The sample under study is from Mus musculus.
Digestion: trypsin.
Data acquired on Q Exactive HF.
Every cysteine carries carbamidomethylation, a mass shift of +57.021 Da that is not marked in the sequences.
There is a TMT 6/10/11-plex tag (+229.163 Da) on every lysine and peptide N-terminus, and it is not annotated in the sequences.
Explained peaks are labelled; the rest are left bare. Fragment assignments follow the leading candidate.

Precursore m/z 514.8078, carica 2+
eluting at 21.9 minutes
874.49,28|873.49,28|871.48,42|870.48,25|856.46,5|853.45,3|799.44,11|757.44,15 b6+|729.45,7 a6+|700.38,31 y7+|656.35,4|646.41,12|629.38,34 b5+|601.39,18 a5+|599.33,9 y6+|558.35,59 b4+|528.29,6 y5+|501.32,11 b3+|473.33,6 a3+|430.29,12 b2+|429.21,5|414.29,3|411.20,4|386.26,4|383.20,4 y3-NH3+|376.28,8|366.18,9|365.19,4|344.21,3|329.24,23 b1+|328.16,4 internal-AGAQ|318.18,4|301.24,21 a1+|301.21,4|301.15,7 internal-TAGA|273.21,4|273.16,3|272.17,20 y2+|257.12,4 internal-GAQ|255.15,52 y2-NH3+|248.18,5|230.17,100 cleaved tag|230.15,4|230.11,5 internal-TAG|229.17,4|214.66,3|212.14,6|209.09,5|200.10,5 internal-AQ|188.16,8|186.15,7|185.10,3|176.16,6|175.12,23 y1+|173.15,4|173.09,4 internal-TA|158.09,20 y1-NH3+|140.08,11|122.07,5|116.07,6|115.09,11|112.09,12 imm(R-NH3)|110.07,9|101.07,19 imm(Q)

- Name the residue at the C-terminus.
  Arginine (R).

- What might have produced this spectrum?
  VTAGAQPR - 0.99

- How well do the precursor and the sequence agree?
  Since the calculated m/z is 514.8061, the error works out to +3.2 ppm.

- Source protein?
  Ubiquitin thioesterase otulin (Otulin, Q3UCV8), residues 35 to 42.